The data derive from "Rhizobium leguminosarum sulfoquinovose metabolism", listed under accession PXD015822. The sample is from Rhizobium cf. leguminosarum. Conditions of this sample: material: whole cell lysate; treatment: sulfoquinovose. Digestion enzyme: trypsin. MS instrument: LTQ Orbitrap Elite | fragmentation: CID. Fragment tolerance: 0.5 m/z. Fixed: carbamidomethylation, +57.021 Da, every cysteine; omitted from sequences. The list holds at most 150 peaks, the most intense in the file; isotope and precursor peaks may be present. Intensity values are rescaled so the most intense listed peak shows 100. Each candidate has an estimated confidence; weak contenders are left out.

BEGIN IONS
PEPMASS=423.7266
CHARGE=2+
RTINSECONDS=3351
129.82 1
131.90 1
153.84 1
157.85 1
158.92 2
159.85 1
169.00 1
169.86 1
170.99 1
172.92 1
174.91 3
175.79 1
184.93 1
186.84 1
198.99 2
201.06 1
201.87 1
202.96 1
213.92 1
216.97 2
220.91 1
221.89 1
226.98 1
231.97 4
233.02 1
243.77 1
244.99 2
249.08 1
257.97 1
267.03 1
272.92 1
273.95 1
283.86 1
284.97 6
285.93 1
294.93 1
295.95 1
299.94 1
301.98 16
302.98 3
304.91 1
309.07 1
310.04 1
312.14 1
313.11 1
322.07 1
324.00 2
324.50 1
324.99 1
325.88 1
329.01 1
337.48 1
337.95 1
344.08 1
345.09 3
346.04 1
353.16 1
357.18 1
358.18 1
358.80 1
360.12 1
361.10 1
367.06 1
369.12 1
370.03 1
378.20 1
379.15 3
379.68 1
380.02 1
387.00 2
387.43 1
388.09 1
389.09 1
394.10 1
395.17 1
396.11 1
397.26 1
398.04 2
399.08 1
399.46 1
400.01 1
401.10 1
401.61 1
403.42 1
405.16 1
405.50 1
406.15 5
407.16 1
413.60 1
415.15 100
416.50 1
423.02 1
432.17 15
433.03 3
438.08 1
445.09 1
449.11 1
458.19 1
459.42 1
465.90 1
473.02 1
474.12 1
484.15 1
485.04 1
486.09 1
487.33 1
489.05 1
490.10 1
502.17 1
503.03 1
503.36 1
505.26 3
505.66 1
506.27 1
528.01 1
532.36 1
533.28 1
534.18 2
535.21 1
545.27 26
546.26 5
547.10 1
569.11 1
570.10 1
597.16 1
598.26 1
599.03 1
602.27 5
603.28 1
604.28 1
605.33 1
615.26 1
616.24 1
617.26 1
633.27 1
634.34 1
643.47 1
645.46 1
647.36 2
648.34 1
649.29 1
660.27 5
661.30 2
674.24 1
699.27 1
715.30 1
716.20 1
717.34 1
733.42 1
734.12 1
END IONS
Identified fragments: y1 at 174.91, y2 at 231.97, y3 at 345.09, y4 at 432.17, y5 at 545.27, y6 at 660.27, b2 at 301.98, b2-NH3 at 284.97, y4+i at 433.03, y5+i at 546.26, y6+i at 661.30
Suggested sequence: WDISIGR
Reliability: firm, 99%
Close rivals: none
PTMs: none; Chemical formula: C38H59N11O11; Precursor error: -1.1 ppm; Intensity explained: 30%; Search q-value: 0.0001; Stretches of unproven order: none